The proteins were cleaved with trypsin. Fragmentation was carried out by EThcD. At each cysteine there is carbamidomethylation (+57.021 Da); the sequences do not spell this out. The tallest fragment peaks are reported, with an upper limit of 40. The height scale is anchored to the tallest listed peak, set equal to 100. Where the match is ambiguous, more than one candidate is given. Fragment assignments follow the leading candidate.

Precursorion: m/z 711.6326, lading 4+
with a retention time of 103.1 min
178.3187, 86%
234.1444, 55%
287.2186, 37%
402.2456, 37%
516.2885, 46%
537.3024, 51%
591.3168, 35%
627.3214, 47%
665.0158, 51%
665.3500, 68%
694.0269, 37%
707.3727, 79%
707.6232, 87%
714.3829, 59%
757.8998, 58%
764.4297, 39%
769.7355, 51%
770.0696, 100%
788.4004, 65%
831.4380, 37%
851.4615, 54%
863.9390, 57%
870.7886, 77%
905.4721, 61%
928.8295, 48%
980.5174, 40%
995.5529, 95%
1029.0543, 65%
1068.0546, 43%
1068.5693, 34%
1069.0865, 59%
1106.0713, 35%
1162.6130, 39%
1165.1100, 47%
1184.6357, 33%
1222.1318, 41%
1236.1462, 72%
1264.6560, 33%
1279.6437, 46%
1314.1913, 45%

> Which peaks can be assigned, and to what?
234.1444 [y_2+]; 537.3024 [y_5+]; 764.4297 [y_7+]; 851.4615 [y_8+]; 980.5174 [y_19++]; 1029.0543 [z_20++]; 1165.1100 [z_23++]; 1222.1318 [z_24++]; 1279.6437 [z_25++]; 627.3214 [b_18+++]; 665.0158 [b_19+++]; 694.0269 [b_20+++]; 769.7355 [b_22+++]; 870.7886 [b_25+++]; 287.2186 [c_2+]; 402.2456 [c_3+]; 516.2885 [c_4+]; 788.4004 [c_7+]; 1184.6357 [c_11+]; 714.3829 [c_13++]; 757.8998 [c_14++]; 863.9390 [c_16++]; 1106.0713 [c_21++]; 1162.6130 [c_22++]; 1236.1462 [c_23++]; 1264.6560 [c_24++]; 1314.1913 [c_25++]; 905.4721 [c_26+++]; 665.3500 [y_13-NH3++]; 707.3727 [precursor-NH3++++]; 707.6232 [precursor-NH3++++ M+1]; 770.0696 [b_22+++ M+1]

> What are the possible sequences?
1. LRDNNGTLPVSDKSDPAVISNLFGVSK - fairly high, 90%

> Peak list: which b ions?
b18, b19, b20, b22 and b25.

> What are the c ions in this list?
c2, c3, c4, c7, c11, c13, c14, c16, c21, c22, c23, c24, c25 and c26.